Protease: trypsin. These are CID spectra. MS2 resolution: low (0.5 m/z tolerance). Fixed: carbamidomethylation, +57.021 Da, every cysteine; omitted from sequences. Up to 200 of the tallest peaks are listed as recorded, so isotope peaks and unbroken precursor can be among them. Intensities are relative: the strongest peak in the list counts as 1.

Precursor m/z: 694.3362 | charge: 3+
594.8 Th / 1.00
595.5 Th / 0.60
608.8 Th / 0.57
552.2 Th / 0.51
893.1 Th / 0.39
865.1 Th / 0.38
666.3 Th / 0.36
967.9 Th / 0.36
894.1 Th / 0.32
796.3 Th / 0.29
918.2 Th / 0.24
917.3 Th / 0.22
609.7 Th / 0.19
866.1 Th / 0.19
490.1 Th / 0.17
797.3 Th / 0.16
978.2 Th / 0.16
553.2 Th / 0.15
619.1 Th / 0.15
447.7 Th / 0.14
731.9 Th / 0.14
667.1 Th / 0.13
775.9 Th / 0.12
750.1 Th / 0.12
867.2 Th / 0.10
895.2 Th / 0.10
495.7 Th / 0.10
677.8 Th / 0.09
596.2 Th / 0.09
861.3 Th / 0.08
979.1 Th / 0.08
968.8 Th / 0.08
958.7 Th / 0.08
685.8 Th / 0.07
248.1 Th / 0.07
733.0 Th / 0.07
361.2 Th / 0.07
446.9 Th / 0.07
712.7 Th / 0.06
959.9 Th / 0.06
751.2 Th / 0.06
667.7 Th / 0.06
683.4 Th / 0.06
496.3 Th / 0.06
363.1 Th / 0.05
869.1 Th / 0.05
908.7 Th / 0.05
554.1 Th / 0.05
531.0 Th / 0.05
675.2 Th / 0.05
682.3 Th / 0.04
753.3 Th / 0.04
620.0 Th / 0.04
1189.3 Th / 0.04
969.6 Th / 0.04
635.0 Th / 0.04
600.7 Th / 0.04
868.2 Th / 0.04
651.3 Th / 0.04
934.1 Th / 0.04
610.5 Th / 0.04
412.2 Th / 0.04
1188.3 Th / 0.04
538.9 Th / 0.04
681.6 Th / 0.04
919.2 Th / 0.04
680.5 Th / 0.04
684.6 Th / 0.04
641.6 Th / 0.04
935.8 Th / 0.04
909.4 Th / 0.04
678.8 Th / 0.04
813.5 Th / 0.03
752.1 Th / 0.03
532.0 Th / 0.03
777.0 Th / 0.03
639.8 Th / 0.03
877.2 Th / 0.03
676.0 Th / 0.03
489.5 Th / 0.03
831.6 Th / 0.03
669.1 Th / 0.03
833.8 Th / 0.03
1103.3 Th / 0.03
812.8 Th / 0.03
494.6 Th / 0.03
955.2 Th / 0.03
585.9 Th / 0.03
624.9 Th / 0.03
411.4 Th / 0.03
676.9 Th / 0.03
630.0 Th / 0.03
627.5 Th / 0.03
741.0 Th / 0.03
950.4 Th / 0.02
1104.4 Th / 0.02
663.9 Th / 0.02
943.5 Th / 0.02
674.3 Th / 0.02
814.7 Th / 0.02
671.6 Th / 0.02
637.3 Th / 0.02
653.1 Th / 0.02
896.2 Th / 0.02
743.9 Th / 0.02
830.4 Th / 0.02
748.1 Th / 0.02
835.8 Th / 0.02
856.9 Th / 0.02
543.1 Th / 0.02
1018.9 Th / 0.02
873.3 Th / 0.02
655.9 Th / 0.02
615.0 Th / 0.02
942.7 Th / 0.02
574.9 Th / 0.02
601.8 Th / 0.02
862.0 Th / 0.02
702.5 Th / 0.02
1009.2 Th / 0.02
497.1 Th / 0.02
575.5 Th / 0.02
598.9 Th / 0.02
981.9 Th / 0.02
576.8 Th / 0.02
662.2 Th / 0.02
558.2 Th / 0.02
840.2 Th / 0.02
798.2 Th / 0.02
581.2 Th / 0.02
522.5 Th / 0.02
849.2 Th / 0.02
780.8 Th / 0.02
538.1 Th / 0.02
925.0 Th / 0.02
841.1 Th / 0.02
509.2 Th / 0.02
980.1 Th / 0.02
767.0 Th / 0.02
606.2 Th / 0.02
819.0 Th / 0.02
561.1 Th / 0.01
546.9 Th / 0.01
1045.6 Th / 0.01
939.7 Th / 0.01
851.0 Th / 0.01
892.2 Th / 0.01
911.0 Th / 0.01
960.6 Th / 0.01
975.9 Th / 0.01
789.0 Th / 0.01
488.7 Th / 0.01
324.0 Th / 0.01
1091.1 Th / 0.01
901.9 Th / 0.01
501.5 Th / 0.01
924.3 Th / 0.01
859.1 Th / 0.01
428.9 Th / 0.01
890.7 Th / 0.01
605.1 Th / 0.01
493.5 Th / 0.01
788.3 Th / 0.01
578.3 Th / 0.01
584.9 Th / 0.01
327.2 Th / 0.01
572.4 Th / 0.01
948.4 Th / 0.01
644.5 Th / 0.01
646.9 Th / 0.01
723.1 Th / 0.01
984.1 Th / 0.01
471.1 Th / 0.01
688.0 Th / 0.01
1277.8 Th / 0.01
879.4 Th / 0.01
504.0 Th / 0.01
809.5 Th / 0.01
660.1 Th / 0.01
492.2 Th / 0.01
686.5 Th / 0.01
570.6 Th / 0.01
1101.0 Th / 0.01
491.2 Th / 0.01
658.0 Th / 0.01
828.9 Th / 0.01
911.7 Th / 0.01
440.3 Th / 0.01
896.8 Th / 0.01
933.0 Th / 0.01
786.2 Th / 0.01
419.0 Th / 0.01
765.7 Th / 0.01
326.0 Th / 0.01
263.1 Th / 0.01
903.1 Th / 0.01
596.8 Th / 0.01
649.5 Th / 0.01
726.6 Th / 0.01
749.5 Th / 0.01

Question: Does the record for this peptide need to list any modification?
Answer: Nope.

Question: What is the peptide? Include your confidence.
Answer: DYHDPPPAPLIDMEELTK (prob. 0.99)

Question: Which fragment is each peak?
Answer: y4 = 490.1, y4 M+1 = 491.2, b9²⁺ = 495.7, b4 = 531.0, b10²⁺ = 552.2, y10²⁺ = 594.8, b11²⁺ = 608.8, y5 = 619.1, y5 M+1 = 620.0, b12²⁺ = 666.3, b13²⁺ = 731.9, y6 = 750.1, y6 M+1 = 751.2, y14²⁺ = 775.9, b14²⁺ = 796.3, b15²⁺ = 861.3, y7 = 865.1, y7 M+1 = 866.1, b8 = 893.1, b16²⁺ = 917.3, b17²⁺ = 967.9, y8 = 978.2, y8 M+1 = 979.1, b10 = 1103.3, b10 M+1 = 1104.4

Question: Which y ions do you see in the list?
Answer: y4, y5, y6, y7, y8, y10 and y14.

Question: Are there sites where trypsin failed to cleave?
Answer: None were missed.

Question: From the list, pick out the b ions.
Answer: b4, b8, b9, b10, b11, b12, b13, b14, b15, b16 and b17.

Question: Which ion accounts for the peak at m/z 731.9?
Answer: The peak at m/z 731.9 is b13²⁺: the first 13 residues (DYHDPPPAPLIDM), charge 2+.